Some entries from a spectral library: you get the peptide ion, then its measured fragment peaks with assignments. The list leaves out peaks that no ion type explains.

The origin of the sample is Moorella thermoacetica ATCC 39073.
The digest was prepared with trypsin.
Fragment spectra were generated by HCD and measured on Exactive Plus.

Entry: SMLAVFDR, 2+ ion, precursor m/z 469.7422
72.081 36 [imm(V)]
86.097 100 [imm(L/I)]
88.040 3 [imm(D)]
104.053 5 [imm(M)]
112.087 4 [imm(R-17)]
120.081 25 [imm(F)]
143.117 4 [int. AV-28]
157.133 7 [int. LA-28]
158.092 5 [y1-17]
171.112 3 [int. AV]
175.119 42 [y1]
185.128 10 [int. LA]
191.084 66 [a2]
219.079 46 [b2]
263.102 2 [int. FD]
273.118 5 [y2-17]
284.195 3 [int. LAV]
290.146 3 [y2]
332.163 10 [b3]
403.200 3 [b4]
420.187 7 [y3-17]
437.213 15 [y3]
536.281 28 [y4]
607.318 47 [y5]
720.401 43 [y6]
Confidence: very strong, 99%

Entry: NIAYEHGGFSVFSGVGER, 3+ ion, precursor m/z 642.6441
136.076 13 [imm(Y)]
159.113 9 [int. SV-28]
169.097 4 [int. SV-18]
175.119 21 [y1]
187.108 6 [int. SV]
195.088 5 [int. HG]
200.139 100 [a2]
207.113 11 [int. AY-28]
228.134 24 [b2]
235.107 8 [int. AY]
249.099 4 [int. EH-18]
267.108 8 [int. EH]
299.171 7 [b3]
344.156 6 [y3-17]
361.182 18 [y3]
460.251 7 [y4]
501.206 8 [int. AYEH]
517.272 39 [y5]
604.304 63 [y6]
659.319 4 [y13-18^2]
668.324 27 [y13^2]
723.842 4 [y14-18^2]
733.358 5 [y7-18]
751.372 58 [y7]
814.373 5 [y15^2]
840.890 4 [y16-18^2]
849.895 24 [y16^2]
937.472 14 [y9]
989.447 6 [b9]
1058.467 15 [b10-18]
1076.476 6 [b10]
1084.542 5 [y10]
1141.561 13 [y11]
1157.535 7 [b11-18]
1175.548 4 [b11]
1198.584 35 [y12]
1335.648 5 [y13]
Confidence: very strong, 99%

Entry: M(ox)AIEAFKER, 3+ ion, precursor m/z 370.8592
84.045 8 [imm(E-18)]
84.081 19 [imm(K-17)]
86.097 100 [imm(L/I)]
102.056 6 [imm(E)]
112.087 8 [imm(R-17)]
120.081 68 [imm(F)]
155.082 5 [b2-64]
157.134 16 [int. AI-28]
175.119 41 [y1]
185.128 9 [int. AI]
191.085 10 [a2]
208.119 9 [y3-17^2]
215.139 7 [int. IE-28]
216.632 6 [y3^2]
243.133 6 [int. IE]
268.165 8 [b3-64]
290.166 15 [y4^2]
304.161 43 [y2]
325.684 17 [y5^2]
349.526 82 [precursor-64^3]
365.182 8 [precursor-17^3]
381.201 37 [y6-18^2]
390.205 14 [y6^2]
397.207 12 [b4-64]
432.256 44 [y3]
446.748 12 [y7^2]
468.245 22 [b5-64]
482.265 6 [y8^2]
579.324 17 [y4]
650.361 18 [y5]
761.395 8 [y6-18]
779.403 14 [y6]
789.389 24 [b7-18]
Confidence: very strong, 99%